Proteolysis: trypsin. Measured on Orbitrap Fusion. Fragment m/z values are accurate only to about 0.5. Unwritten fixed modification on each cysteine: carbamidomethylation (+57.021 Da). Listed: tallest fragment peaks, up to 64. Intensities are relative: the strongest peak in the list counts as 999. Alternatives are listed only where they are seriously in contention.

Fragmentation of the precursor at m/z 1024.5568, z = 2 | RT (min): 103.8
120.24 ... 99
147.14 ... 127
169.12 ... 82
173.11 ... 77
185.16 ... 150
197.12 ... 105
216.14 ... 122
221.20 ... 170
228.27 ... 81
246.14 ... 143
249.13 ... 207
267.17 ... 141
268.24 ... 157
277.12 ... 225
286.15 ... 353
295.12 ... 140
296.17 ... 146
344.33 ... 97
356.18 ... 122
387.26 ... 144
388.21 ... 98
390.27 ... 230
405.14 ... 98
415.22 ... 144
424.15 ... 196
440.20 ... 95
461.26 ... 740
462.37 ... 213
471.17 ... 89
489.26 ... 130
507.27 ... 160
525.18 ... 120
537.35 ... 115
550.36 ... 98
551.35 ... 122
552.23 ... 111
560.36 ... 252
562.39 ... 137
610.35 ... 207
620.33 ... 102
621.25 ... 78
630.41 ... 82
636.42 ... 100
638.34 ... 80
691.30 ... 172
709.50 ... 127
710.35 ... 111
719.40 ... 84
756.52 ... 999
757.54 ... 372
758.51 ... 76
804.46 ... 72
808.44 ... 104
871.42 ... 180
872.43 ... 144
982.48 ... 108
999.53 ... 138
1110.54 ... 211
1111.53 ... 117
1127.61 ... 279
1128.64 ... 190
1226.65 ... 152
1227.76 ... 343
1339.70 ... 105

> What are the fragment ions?
147.14 -> y1 +K | 246.14 -> y2 +V | 461.26 -> y4 +SQ | 560.36 -> y5 +V | 756.52 -> y7 +PV | 871.42 -> y8 +D | 999.53 -> y9 +Q | 1127.61 -> y10 +Q | 1226.65 -> y11 +V | 1339.70 -> y12 +L | 808.44 -> y14^2+ +FE | 185.16 -> b2 +LA | 286.15 -> b3 +T | 709.50 -> b6 +FFE | 356.18 -> y3-18 | 982.48 -> y9-17 | 1110.54 -> y10-17 | 268.24 -> b3-18 | 415.22 -> b4-18 | 562.39 -> b5-18 | 691.30 -> b6-18 | 804.46 -> b7-18 | 462.37 -> y4 M+1 | 757.54 -> y7 M+1 | 1111.53 -> y10-17 M+1 | 1128.64 -> y10 M+1

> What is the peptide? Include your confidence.
LATFFELVQQDPVVSQVK
Est. probability: 99%

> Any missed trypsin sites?
Zero missed sites.

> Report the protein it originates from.
Glycogen debranching enzyme GlgX (glgX, I7GFV2), residues 362 to 379.

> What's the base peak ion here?
m/z 756.52: y7, the last 7 residues (PVVSQVK), charge 1+.